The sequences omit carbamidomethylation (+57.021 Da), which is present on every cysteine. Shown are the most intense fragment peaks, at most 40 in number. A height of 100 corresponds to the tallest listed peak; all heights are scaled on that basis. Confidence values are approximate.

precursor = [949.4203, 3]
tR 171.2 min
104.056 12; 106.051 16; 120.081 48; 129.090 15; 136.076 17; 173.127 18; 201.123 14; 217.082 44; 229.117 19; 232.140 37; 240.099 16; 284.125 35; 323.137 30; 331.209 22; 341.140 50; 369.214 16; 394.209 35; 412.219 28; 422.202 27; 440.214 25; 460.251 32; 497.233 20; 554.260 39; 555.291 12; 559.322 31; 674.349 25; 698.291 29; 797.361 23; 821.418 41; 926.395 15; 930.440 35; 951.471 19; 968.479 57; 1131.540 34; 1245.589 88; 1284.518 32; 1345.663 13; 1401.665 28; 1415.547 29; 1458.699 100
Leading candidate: SHCIAEVENDEMPADLPSLAADFVES, 0.60
Fragment matches:
y1 106.051
immonium F 120.081
y2-H2O 217.082
internal-PAD 284.125
internal-PSLA 369.214
b6 698.291
b7 797.361
b8 926.395
y12-H2O 1245.589
b11 1284.518
b12 1415.547

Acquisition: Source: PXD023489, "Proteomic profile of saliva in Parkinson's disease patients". Biological source: Homo sapiens. The protease used was trypsin. Acquired on Q Exactive.